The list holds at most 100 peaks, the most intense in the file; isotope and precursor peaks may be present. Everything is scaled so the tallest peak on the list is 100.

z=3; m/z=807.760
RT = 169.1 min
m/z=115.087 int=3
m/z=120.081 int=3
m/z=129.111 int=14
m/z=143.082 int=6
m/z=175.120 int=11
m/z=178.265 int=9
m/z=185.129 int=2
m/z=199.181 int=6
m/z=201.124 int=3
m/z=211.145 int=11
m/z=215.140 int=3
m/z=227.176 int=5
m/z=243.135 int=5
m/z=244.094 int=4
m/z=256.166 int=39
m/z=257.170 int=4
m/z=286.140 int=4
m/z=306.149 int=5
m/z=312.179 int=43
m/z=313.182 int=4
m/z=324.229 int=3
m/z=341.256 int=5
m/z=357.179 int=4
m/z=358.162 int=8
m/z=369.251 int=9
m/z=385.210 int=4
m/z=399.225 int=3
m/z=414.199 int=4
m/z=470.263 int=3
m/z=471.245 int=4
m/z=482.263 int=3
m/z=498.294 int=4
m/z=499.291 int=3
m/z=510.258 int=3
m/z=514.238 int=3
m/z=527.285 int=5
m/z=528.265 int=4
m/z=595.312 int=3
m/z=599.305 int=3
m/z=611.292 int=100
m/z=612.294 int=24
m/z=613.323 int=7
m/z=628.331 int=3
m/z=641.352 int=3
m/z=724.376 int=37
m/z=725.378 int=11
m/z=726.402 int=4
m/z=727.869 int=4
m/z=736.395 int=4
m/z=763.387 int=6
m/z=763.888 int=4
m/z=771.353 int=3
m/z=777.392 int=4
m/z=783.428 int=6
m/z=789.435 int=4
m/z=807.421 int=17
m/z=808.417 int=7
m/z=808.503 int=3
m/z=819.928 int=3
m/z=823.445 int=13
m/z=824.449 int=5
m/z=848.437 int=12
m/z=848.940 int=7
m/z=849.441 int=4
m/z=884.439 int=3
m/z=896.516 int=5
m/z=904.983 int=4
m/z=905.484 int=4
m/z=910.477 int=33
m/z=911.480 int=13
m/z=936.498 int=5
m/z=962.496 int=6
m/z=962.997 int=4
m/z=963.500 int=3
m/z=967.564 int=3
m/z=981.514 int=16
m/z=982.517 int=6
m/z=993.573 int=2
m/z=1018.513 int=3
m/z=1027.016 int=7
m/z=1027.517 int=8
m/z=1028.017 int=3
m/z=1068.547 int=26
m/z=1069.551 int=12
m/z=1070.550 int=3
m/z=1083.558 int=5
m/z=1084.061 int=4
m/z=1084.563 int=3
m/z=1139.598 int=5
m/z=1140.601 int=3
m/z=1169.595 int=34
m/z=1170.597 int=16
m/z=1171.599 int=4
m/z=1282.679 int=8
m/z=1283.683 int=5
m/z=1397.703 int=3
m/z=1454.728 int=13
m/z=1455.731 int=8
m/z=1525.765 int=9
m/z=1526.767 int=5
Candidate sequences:
1. AALLEDLGLAGDITSASVIPSDHR (confident)
Intensity explained: 85%
Bonds covered: 21 of 23
Source protein: Probable nicotinate-nucleotide pyrophosphorylase [carboxylating] (nadC, Q2JZX3)
Residues: 17-40
Matched peaks:
175.12: y1
312.18: y2
514.24: y4
611.29: y5
306.15: y5++
724.38: y6
823.45: y7
910.48: y8
981.51: y9
1068.55: y10
1169.60: y11
1282.68: y12
1397.70: y13
1454.73: y14
727.87: y14++
1525.77: y15
763.39: y15++
819.93: y16++
848.44: y17++
904.98: y18++
962.50: y19++
1027.02: y20++
1083.56: y21++
143.08: b2
256.17: b3
369.25: b4
498.29: b5
613.32: b6
726.40: b7
783.43: b8
896.52: b9
1139.60: b12
595.31: b6-H2O
115.09: a2
341.26: a4
185.13: int. AL
199.18: int. LL-CO
211.15: int. IP
215.14: int. IT
227.18: int. LL
243.14: int. LE
244.09: int. AGD
286.14: int. DLG
357.18: int. LAGD
358.16: int. LED
399.23: int. DLGL
471.25: int. LLED
257.17: b3 M+1
313.18: y2 M+1
612.29: y5 M+1
725.38: y6 M+1
763.89: y15++ M+1
824.45: y7 M+1
848.94: y17++ M+1
849.44: y17++ M+2
905.48: y18++ M+1
911.48: y8 M+1
963.00: y19++ M+1
963.50: y19++ M+2
982.52: y9 M+1
1027.52: y20++ M+1
1028.02: y20++ M+2
1069.55: y10 M+1
1070.55: y10 M+2
1084.06: y21++ M+1
1084.56: y21++ M+2
1140.60: b12 M+1
1170.60: y11 M+1
1171.60: y11 M+2
1283.68: y12 M+1
1455.73: y14 M+1
1526.77: y15 M+1

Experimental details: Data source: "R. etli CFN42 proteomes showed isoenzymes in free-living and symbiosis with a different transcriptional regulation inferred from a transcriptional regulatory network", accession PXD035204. Sample: Rhizobium etli CFN 42. Protease: trypsin. Spectra were recorded on LTQ using HCD fragmentation.